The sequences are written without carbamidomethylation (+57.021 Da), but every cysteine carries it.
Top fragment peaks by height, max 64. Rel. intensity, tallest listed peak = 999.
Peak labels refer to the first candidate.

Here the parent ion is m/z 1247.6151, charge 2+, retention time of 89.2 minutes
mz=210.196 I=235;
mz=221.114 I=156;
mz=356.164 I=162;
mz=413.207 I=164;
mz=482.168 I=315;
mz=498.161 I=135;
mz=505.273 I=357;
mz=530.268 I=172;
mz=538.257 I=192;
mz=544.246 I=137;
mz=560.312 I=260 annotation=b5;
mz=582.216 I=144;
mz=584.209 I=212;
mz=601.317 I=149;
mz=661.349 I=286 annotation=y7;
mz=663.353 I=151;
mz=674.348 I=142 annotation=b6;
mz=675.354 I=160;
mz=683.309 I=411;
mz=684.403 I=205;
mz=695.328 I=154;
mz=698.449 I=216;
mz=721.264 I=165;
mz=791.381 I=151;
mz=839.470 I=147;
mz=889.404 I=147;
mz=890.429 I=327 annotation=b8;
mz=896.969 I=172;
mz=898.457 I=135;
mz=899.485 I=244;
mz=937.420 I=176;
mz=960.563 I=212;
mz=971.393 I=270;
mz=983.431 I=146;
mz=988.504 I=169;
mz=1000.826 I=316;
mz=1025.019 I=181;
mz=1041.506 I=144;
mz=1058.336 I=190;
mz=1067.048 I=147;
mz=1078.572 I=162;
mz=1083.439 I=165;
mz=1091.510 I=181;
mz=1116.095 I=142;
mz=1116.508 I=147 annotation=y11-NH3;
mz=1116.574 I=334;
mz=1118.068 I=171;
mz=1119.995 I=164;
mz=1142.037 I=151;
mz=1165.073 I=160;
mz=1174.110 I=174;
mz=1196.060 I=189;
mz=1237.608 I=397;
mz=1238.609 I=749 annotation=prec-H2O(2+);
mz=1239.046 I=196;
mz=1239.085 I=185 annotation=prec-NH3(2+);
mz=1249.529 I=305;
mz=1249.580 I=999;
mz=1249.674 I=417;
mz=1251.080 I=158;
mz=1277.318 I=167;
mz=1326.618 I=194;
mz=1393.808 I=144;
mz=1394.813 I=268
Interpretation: LPTFTNTDCVVLDLEDGVAESAK (prob. 0.60); else another sequence or form (prob. 0.40)
Measured neutral mass: 2493.216 Da

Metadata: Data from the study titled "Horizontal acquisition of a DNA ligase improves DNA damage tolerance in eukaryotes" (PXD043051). Species: Adineta vaga. Recorded for this sample: material: whole animal soluble protein extract. Proteins were cut into peptides with trypsin. Data were collected on timsTOF Pro.